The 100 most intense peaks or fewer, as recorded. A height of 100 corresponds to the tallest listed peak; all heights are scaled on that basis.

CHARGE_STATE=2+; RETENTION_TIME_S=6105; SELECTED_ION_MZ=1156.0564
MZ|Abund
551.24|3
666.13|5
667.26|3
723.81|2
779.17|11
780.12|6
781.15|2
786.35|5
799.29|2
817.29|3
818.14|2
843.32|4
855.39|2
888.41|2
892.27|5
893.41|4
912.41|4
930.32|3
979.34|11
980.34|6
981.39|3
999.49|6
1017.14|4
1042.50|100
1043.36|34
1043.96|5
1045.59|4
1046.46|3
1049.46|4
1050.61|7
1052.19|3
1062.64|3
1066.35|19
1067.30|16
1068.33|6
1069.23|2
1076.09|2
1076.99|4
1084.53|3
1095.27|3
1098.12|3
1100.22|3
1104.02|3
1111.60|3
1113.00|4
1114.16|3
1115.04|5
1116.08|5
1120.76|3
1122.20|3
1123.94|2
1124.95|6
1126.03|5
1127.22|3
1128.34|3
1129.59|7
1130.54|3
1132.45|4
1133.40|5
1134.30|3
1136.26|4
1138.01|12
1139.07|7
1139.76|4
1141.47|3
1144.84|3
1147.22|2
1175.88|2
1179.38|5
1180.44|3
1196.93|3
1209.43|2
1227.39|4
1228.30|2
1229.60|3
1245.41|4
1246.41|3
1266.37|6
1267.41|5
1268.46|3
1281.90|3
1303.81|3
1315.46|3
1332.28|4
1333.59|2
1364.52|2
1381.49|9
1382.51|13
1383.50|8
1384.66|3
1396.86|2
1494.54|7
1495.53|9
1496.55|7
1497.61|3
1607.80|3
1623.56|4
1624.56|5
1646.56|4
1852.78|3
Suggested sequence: VC[Carbamidomethyl]SIDLEIDSLSSLLDDM[Carbamidomethyl]TK
Assignment confidence: 35%
Close rivals: VC[Carbamidomethyl]SIDLEIDSLSSLLDD[Carbamidomethyl]MTK [30%]; VC[Carbamidomethyl]SIDLEIDSLSSLLD[Carbamidomethyl]DMTK [5%]
Localization is not certain.
Explained peaks, taking the likeliest candidate: 551.24 -> y4; 666.13 -> y5; 667.26 -> y5 isotope; 779.17 -> y6; 780.12 -> y6 isotope; 799.29 -> b7-H2O; 817.29 -> b7; 892.27 -> y7; 930.32 -> b8; 979.34 -> y8; 980.34 -> y8 isotope; 1066.35 -> y9; 1067.30 -> y9 isotope; 1132.45 -> b10; 1179.38 -> y10; 1180.44 -> y10 isotope; 1227.39 -> b11-H2O; 1228.30 -> b11-H2O isotope; 1245.41 -> b11; 1246.41 -> b11 isotope; 1364.52 -> y12-NH3; 1381.49 -> y12; 1494.54 -> y13; 1623.56 -> y14; 1624.56 -> y14 isotope

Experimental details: For digestion, trypsin was used. The fragments were produced by CID. Expect fragment mass errors of up to 0.5 m/z.